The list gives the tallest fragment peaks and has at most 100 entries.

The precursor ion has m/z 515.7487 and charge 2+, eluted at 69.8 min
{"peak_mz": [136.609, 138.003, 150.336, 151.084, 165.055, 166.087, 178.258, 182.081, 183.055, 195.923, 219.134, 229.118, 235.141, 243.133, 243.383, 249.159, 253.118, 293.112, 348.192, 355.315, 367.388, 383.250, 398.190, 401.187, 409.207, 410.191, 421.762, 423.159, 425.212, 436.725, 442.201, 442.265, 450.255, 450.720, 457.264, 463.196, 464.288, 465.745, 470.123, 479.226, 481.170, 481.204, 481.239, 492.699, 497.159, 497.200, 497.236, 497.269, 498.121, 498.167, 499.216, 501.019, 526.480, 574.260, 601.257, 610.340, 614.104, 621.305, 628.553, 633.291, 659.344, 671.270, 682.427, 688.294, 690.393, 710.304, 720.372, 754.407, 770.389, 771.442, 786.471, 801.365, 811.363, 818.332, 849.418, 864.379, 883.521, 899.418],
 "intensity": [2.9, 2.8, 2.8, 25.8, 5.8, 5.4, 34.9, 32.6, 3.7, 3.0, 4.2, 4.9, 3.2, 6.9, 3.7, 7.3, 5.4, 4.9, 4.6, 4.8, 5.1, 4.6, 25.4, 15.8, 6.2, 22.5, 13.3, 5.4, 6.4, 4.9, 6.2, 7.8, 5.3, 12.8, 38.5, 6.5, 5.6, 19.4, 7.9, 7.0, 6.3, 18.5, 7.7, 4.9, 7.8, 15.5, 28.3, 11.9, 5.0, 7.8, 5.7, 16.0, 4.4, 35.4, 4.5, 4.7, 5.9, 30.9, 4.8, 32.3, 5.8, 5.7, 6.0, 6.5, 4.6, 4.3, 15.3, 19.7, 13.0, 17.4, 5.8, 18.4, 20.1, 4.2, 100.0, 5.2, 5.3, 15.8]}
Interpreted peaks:
- y1, 182.08
- y3, 410.19
- y6, 671.27
- y7, 818.33
- b6, 621.31
- b7, 720.37
- b8, 849.42
- y2-18, 293.11
Peptide: LVFGGM[+15.9949]VEY
Estimated probability: 99%
Formula: C48H71N9O14S | Theoretical neutral mass: 1029.4841 Da | Explained intensity: 23% | Backbone bonds with an ion: 5 of 8 | Order not shown by the fragments: L1-V2, G4-M6

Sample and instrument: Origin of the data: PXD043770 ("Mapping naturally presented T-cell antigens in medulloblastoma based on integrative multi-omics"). The sample comes from Homo sapiens. No protease step here; the peptides were measured undigested. MS2 spectra: CID, acquired on Orbitrap Fusion Lumos.